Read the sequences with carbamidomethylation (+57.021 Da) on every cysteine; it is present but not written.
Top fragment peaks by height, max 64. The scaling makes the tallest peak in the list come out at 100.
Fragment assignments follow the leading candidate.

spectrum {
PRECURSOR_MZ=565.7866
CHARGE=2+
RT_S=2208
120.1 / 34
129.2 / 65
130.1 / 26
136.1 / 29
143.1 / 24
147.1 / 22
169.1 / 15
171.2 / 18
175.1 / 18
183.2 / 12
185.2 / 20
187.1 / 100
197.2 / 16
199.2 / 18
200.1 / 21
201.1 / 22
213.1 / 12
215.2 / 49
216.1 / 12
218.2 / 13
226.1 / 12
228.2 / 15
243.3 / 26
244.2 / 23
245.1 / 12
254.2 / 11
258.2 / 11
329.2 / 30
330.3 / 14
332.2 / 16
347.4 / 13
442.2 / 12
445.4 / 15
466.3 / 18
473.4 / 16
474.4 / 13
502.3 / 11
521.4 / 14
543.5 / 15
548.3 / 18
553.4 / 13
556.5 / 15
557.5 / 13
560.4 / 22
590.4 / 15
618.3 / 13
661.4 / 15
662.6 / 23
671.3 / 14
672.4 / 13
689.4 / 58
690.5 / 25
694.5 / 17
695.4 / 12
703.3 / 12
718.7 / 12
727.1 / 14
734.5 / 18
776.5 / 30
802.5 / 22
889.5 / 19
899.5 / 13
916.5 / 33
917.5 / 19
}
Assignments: y(1)-H2O (129.2) | y(1) (147.1) | a(2) (187.1) | b(2)-H2O (197.2) | b(2) (215.2) | y(2) (218.2) | b(3) (329.2) | y(3) (332.2) | b(4) (442.2) | y(4) (445.4) | y(5) (560.4) | y(6) (689.4) | y(6) isotope (690.5) | y(7) (802.5) | y(8)-NH3 (899.5) | y(8) (916.5) | y(8) isotope (917.5)
Ranked matches:
- DVNIEDLNAK - 99%
Modifications: none | Formula: C47H79N13O19 | Calculated monoisotopic mass: 1129.5615 Da | Precursor mass error: -2.5 ppm | Bonds covered: 8 of 9 | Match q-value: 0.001 | Protein match: Uncharacterized protein (A0A913WWD4) | Position in protein: 745-754 | Taxon: Exaiptasia diaphana | Order not shown by the fragments: D1-V2

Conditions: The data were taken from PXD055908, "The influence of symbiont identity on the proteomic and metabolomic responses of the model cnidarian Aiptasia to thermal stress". The material is from Exaiptasia diaphana. The sample: material: host tissue fraction (symbionts removed). The proteins had been digested by trypsin. Spectra from Orbitrap Fusion Lumos, fragmentation method HCD. Fragment m/z values are accurate only to about 0.5.